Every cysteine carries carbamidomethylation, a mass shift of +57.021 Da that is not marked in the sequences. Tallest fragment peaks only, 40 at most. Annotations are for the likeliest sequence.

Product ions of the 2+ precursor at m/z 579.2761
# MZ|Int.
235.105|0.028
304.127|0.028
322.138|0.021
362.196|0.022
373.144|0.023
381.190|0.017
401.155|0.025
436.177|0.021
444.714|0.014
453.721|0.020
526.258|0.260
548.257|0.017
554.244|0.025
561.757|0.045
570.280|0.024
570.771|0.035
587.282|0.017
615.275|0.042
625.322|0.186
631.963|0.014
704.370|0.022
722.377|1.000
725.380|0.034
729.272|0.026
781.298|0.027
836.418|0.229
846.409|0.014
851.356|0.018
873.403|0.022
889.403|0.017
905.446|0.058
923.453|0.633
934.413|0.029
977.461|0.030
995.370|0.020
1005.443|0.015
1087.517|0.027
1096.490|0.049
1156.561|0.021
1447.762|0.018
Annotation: {"y4": 526.258, "y5": 625.322, "y6": 722.377, "y7": 836.418, "y8": 923.453, "b2": 235.105, "b3": 322.138, "b4": 436.177, "y6-18": 704.370, "y8-18": 905.446, "y8-17(2+)": 453.721, "b3-18": 304.127, "b6-17": 615.275, "precursor-18(2+)": 570.280, "precursor-17(2+)": 570.771}
Possible identities:
  AYSNPVYTSR, probability 99%
PTMs: none | Chemical formula: C51H76N14O17 | Calculated monoisotopic mass: 1156.5513 Da | Bonds covered: 5 of 9 | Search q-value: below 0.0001 | Protein: DUF221-domain-containing protein (PDIGIT_LOCUS8775, A0A9W4XP73) | Position in protein: 804-813 | Species: Periconia digitata

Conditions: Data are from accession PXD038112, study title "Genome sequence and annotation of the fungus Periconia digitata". The material is from Periconia digitata. The sample was digested using trypsin. Which instrument? timsTOF Pro.